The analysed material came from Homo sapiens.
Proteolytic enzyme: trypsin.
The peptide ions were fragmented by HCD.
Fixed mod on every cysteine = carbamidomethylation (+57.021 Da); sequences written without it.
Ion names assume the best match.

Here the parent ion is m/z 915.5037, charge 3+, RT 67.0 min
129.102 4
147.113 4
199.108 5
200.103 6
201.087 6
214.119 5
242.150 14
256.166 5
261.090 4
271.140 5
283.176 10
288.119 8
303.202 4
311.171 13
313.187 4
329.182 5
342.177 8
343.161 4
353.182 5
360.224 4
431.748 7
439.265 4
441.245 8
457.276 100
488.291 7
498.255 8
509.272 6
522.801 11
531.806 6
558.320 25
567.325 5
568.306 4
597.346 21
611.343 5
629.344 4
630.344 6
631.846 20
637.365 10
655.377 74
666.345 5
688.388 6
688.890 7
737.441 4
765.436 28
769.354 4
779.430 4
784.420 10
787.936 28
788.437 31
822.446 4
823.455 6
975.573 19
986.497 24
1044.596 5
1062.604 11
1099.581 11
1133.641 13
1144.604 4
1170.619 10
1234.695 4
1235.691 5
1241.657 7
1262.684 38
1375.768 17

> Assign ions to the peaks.
147.113  y1
303.202  y3
360.224  y4
457.276  y5
558.320  y6
655.377  y7
784.420  y8
986.497  y10
1099.581  y11
1170.619  y12
1241.657  y13
214.119  b2
342.177  b3
441.245  b4
597.346  b5
765.436  b7
431.748  b8++
975.573  b9
488.291  b9++
1062.604  b10
531.806  b10++
1133.641  b11
567.325  b11++
1262.684  b12
631.846  b12++
1375.768  b13
688.388  b13++
787.936  b15++
823.455  b16++
1144.604  b22++
129.102  y1-H2O
637.365  y7-H2O
1044.596  b10-H2O
522.801  b10-H2O++
779.430  b15-NH3++
737.441  a7
1234.695  a12
199.108  PT internal
200.103  QA internal
201.087  AE internal
242.150  LQ internal
256.166  AAL internal
261.090  ME internal
271.140  QAA internal
288.119  SAE internal
311.171  PGGV internal
313.187  LQA internal
353.182  PTPG internal
498.255  PLSAE internal
509.272  PTPGGV internal
611.343  PLSAEL internal
688.890  b13++ isotope
788.437  b15++ isotope
1235.691  a12 isotope

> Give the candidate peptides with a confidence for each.
#1 [Carbamyl]-GLQVRPAPLSAELQAALAMEPTPGGVK [99%]